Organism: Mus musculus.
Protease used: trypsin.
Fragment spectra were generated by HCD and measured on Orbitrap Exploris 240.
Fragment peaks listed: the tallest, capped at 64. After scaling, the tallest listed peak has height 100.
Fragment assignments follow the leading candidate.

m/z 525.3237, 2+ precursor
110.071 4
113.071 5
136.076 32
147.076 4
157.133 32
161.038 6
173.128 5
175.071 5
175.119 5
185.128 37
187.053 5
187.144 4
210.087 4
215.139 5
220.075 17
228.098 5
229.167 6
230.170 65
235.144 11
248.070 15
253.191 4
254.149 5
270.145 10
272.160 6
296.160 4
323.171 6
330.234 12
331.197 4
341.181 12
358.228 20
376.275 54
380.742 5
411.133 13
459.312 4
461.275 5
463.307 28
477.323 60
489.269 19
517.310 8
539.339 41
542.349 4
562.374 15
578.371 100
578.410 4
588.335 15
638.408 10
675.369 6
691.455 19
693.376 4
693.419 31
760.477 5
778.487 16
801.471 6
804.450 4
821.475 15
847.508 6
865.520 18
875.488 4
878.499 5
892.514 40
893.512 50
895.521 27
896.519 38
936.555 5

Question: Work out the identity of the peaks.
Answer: 376.275 [y1 +K[+229.1629]], 477.323 [y2 +T], 578.371 [y3 +T], 691.455 [y4 +L], 778.487 [y5 +S], 865.520 [y6 +S], 936.555 [y7 +A], 185.128 [b2 +LA], 272.160 [b3 +S], 459.312 [y2-H2O], 760.477 [y5-H2O], 380.742 [y5-H2O^2+], 847.508 [y6-H2O], 254.149 [b3-H2O], 341.181 [b4-H2O], 157.133 [a2], 230.170 [tag ion]

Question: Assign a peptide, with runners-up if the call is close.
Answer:
- LASSLTTK[+229.1629] (99%)

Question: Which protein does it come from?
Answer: Cytochrome b-c1 complex subunit 2, mitochondrial (Uqcrc2, Q9DB77), residues 85 to 92.

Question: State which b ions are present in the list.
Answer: b2 and b3.

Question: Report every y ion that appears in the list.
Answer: y1, y2, y3, y4, y5, y6 and y7.